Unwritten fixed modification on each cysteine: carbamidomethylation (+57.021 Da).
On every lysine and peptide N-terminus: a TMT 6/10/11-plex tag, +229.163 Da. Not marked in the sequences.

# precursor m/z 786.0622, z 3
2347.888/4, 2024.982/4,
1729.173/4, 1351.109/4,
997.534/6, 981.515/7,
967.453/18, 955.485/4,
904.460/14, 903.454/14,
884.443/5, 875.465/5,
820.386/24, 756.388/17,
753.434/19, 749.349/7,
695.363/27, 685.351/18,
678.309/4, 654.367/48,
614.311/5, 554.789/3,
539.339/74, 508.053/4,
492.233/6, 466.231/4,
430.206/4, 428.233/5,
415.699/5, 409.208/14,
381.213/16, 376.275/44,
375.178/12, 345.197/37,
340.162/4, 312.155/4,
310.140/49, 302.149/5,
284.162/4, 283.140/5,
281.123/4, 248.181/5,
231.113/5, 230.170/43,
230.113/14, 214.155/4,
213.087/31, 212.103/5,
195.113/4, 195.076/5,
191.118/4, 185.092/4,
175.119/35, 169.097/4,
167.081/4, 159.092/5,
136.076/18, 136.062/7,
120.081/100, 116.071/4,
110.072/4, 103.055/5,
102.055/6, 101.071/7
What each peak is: 120.081 [imm(F)] | 539.339 [y2] | 310.140 [PPD internal] | 654.367 [y3] | 376.275 [y1] | 230.170 [cleaved tag] | 345.197 [b1] | 213.087 [PD internal] | 695.363 [y11(2+)] | 820.386 [b5] | 753.434 [y4] | 967.453 [b6] | 136.076 [imm(Y)] | 685.351 [b4-CH4SO] | 756.388 [b5-CH4SO] | 409.208 [PPDV internal] | 904.460 [b6-CH4SO isotope] | 903.454 [b6-CH4SO] | 749.349 [b4] | 981.515 [y7] | 492.233 [b2] | 614.311 [b3-CH4SO] | 159.092 [imm(W)] | 428.233 [b2-CH4SO] | 678.309 [b3] | 185.092 [PD-CO internal] | 195.113 [PP internal] | 466.231 [PPDVG internal] | 312.155 [PDV internal]
Leading candidate: N[+0.9840]M[+15.9949]WAAFPPDVGGNVDYK
Confidence in the match: near certain, 98%
Mass error: +1.6 ppm
Intensity explained: 75%
Bond coverage: 11 of 16
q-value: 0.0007
Residues the ladder does not order: P7-V10, G11-N13

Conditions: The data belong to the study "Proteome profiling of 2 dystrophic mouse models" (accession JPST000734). Sample source (organism): Mus musculus. The sample: strain: C57BL/6 background; material: tibialis anterior muscle; health: mixed: healthy and Duchenne muscular dystrophy models; multiplexed genotypes: wild type, mdx, mdx52 (3 mice each); fraction: IEF fraction 01. Digestion protease: trypsin. Acquisition details: instrument Q Exactive, fragmentation HCD.